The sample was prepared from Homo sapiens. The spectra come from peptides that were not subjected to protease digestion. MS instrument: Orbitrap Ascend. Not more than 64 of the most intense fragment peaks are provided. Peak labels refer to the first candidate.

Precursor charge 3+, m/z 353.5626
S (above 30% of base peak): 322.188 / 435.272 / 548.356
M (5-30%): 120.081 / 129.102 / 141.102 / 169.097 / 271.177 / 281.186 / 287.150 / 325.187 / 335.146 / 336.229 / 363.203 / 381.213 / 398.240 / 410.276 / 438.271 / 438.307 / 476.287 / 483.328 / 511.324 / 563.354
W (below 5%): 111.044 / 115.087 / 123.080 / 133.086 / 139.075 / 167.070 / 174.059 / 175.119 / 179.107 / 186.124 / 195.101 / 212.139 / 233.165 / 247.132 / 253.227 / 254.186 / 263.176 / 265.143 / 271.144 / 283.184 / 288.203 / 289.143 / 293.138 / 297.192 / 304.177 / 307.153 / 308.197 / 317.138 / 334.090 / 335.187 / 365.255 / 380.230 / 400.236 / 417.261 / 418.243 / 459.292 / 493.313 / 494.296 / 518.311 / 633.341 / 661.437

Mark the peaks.
288.203 y2 +RI, 435.272 y3 +F, 548.356 y4 +I, 661.437 y5 +I, 398.240 b4, 511.324 b5 +I, 271.177 y2-NH3, 417.261 y3-H2O, 418.243 y3-NH3, 212.139 b2-H2O, 380.230 b4-H2O, 381.213 b4-NH3, 493.313 b5-H2O, 494.296 b5-NH3, 483.328 a5, 141.102 internal PA-CO, 169.097 internal PA, 297.192 internal KPA, 304.177 internal FR, 410.276 internal KPAI, 120.081 imm(F)

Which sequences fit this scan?
#1 TKPAIIFRI 0.99

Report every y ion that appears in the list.
y2, y3, y4 and y5.